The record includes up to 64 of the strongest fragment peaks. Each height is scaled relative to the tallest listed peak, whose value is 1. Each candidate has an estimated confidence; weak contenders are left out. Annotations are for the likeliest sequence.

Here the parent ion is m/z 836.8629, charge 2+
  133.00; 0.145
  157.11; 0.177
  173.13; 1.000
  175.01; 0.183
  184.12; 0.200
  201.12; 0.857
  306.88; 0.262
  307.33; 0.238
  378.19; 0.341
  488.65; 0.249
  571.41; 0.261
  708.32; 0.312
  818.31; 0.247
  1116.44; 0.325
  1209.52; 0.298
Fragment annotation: 378.19 y3 +C[Carbamidomethyl]AK | 1116.44 y9 | 201.12 b2 +SI | 173.13 a2
Best match: SILDQAEDYMEC[Carbamidomethyl]AK
How sure: 60%
Could also be: none in contention

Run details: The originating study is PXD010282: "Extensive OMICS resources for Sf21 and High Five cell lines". Species in the dataset: Spodoptera frugiperda and Trichoplusia ni. Protease used: trypsin. Fragment m/z values are singly charged equivalents where a charge could be assigned, and as recorded otherwise.